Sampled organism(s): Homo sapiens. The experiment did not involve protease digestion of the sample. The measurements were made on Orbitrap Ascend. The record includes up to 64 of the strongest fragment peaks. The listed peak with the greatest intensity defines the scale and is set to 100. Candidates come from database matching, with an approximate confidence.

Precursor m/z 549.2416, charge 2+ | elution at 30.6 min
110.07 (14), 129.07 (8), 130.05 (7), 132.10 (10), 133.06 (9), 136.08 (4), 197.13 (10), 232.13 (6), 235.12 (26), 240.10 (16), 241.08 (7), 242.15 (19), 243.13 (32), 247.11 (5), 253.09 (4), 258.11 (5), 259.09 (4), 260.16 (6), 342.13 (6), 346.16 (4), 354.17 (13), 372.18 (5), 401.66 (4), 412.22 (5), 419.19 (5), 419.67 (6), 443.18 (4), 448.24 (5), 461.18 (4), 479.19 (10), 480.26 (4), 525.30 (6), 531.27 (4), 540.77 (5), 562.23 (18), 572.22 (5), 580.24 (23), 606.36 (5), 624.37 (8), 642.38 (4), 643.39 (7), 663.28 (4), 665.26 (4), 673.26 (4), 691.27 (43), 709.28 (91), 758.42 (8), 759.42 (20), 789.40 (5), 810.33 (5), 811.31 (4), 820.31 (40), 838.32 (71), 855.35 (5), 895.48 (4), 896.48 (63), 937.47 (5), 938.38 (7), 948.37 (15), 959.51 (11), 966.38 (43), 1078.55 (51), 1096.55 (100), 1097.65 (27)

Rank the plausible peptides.
HPEDTEEQL (prob. 0.99)

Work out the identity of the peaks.
mz,ion
709.28,b6
838.32,b7
966.38,b8
691.27,b6-H2O
820.31,b7-H2O
243.13,y2-NH3
235.12,b2
580.24,b5
242.15,y2-H2O
562.23,b5-H2O
240.10,b4++
948.37,b8-H2O
110.07,Imm-H
132.10,y1
479.19,b4
938.38,a8
241.08,internal EE-H2O
342.13,internal PED
419.67,b7++
260.16,y2
372.18,y3-NH3
572.22,internal PEDTE
258.11,internal EQ
810.33,a7
461.18,b4-H2O
443.18,internal PEDT
259.09,internal EE
346.16,b3-H2O

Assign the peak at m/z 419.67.
The annotation at m/z 419.67 is b7++, which stands for the first 7 residues (HPEDTEE), charge 2+.

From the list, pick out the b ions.
b2, b4, b5, b6, b7 and b8.